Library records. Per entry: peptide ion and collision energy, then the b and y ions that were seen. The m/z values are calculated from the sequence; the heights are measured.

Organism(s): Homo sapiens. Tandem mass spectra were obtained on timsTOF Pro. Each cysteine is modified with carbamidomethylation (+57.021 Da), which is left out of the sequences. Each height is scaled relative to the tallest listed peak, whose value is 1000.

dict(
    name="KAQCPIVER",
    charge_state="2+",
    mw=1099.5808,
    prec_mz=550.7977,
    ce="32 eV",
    peaks={488.229: (126, "b4+"), 516.314: (192, "y4+"), 613.367: (1000, "y5+"), 773.397: (138, "y6+"), 797.434: (545, "b7+"), 901.456: (407, "y7+"), 926.476: (335, "b8+"), 972.493: (186, "y8+")}
)

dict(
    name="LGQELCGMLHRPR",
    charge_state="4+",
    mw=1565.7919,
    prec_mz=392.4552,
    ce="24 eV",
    peaks={272.172: (908, "y2+"), 299.171: (423, "b3+"), 405.232: (516, "y6++"), 428.214: (331, "b4+"), 433.743: (500, "y7++"), 513.758: (1000, "y8++"), 541.298: (308, "b5+"), 565.332: (369, "y4+"), 570.300: (354, "y9++"), 634.821: (469, "y10++"), 809.456: (423, "y6+")}
)

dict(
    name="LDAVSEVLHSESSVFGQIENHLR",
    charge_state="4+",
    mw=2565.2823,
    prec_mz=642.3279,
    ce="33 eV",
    peaks={229.118: (252, "b2+"), 288.203: (465, "y2+"), 300.155: (638, "b3+"), 391.219: (291, "y6++"), 425.262: (220, "y3+"), 483.759: (181, "y8++"), 486.256: (402, "b5+"), 539.305: (905, "y4+"), 557.294: (929, "y9++"), 615.298: (606, "b6+"), 650.344: (512, "y11++"), 668.347: (583, "y5+"), 714.367: (417, "b7+"), 781.432: (543, "y6+"), 801.897: (433, "y14++"), 827.451: (331, "b8+"), 870.427: (1000, "y15++"), 893.436: (157, "b17++"), 909.490: (283, "y7+"), 926.969: (205, "y16++"), 966.512: (662, "y8+"), 976.503: (205, "y17++"), 1041.024: (165, "y18++"), 1084.540: (299, "y19++"), 1113.580: (197, "y9+"), 1134.074: (173, "y20++"), 1212.648: (268, "y10+"), 1354.649: (189, "b13+"), 1386.712: (79, "y12+")}
)

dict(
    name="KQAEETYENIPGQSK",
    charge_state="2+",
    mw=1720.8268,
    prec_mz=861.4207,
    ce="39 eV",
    peaks={234.145: (37, "y2+"), 257.161: (209, "b2+"), 328.198: (108, "b3+"), 362.203: (145, "y3+"), 419.225: (252, "y4+"), 457.241: (185, "b4+"), 516.278: (1000, "y5+"), 586.283: (37, "b5+"), 629.362: (168, "y6+"), 687.331: (239, "b6+"), 743.405: (172, "y7+"), 850.394: (192, "b7+"), 872.447: (189, "y8+"), 979.437: (128, "b8+"), 1035.510: (74, "y9+"), 1093.480: (115, "b9+"), 1136.558: (141, "y10+"), 1206.564: (128, "b10+"), 1265.601: (165, "y11+"), 1394.643: (37, "y12+"), 1465.681: (88, "y13+")}
)

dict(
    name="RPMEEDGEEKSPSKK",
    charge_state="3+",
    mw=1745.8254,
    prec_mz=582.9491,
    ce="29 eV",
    peaks={254.161: (360, "b2+"), 275.208: (311, "y2+"), 337.713: (193, "y6++"), 362.240: (280, "y3+"), 379.661: (329, "b6++"), 385.202: (559, "b3+"), 402.235: (379, "y7++"), 408.171: (578, "b7++"), 459.293: (813, "y4+"), 466.756: (261, "y8++"), 472.693: (534, "b8++"), 495.267: (404, "y9++"), 514.244: (497, "b4+"), 537.214: (174, "b9++"), 546.325: (1000, "y5+"), 552.780: (360, "y10++"), 617.302: (292, "y11++"), 643.287: (553, "b5+"), 644.777: (416, "b11++"), 674.420: (845, "y6+"), 681.823: (236, "y12++"), 693.304: (174, "b12++"), 736.820: (838, "b13++"), 747.343: (509, "y13++"), 758.314: (783, "b6+"), 795.869: (62, "y14++"), 800.867: (453, "b14++"), 803.462: (546, "y7+"), 815.335: (627, "b7+"), 932.505: (230, "y8+"), 944.378: (236, "b8+"), 989.526: (124, "y9+"), 1073.420: (665, "b9+"), 1104.553: (248, "y10+"), 1201.515: (329, "b10+"), 1233.596: (68, "y11+"), 1288.547: (273, "b11+")}
)

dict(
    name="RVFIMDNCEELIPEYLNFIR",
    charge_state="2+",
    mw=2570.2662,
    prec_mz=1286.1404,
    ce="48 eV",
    peaks={516.329: (465, "b4+"), 762.397: (1000, "b6+"), 825.462: (233, "y6+"), 876.440: (233, "b7+"), 1277.725: (535, "y10+"), 1406.768: (558, "y11+")}
)

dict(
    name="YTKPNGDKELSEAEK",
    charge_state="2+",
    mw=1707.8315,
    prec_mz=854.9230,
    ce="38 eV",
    peaks={347.193: (1000, "y3+"), 393.213: (469, "b3+"), 476.235: (969, "y4+"), 490.266: (344, "b4+"), 563.267: (516, "y5+"), 676.351: (906, "y6+"), 776.357: (469, "b7+"), 933.489: (594, "y8+"), 1105.537: (359, "y10+"), 1219.580: (641, "y11+"), 1316.633: (656, "y12+"), 1362.654: (344, "b12+"), 1444.728: (359, "y13+")}
)

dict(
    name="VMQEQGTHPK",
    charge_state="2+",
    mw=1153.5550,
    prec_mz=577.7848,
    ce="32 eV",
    peaks={231.116: (177, "b2+"), 244.166: (407, "y2+"), 359.175: (180, "b3+"), 381.224: (343, "y3+"), 482.272: (94, "y4+"), 488.217: (132, "b4+"), 539.294: (783, "y5+"), 616.276: (43, "b5+"), 667.352: (544, "y6+"), 673.297: (33, "b6+"), 774.345: (59, "b7+"), 796.395: (1000, "y7+"), 911.404: (78, "b8+"), 924.453: (933, "y8+"), 1055.494: (146, "y9+")}
)

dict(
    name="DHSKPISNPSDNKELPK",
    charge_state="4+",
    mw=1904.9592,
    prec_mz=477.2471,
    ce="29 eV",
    peaks={244.166: (741, "y2+"), 253.093: (778, "b2+"), 283.140: (1000, "b5++"), 340.125: (543, "b3+"), 357.250: (407, "y3+"), 383.198: (556, "b7++"), 440.220: (593, "b8++"), 468.220: (494, "b4+"), 486.292: (247, "y4+"), 488.746: (753, "b9++"), 532.262: (444, "b10++"), 565.273: (802, "b5+"), 589.775: (716, "b11++"), 614.387: (629, "y5+"), 719.880: (802, "y13++"), 728.430: (247, "y6+"), 765.389: (136, "b7+"), 775.366: (148, "b14++"), 827.444: (123, "y15++"), 843.457: (729, "y7+"), 879.432: (346, "b8+"), 930.489: (271, "y8+")}
)

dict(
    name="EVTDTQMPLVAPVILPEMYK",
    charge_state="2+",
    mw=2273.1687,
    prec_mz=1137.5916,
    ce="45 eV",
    peaks={310.176: (152, "y2+"), 330.166: (157, "b3+"), 441.217: (289, "y3+"), 445.193: (274, "b4+"), 546.241: (294, "b5+"), 570.259: (147, "y4+"), 667.312: (936, "y5+"), 674.299: (529, "b6+"), 780.396: (412, "y6+"), 805.340: (1000, "b7+"), 893.480: (422, "y7+"), 902.392: (118, "b8+"), 992.549: (289, "y8+"), 1015.477: (206, "b9+"), 1089.601: (240, "y9+"), 1114.545: (294, "b10+"), 1160.638: (520, "y10+"), 1185.582: (108, "b11+"), 1259.707: (172, "y11+"), 1469.844: (181, "y13+"), 1600.884: (103, "y14+"), 1607.871: (108, "b15+")}
)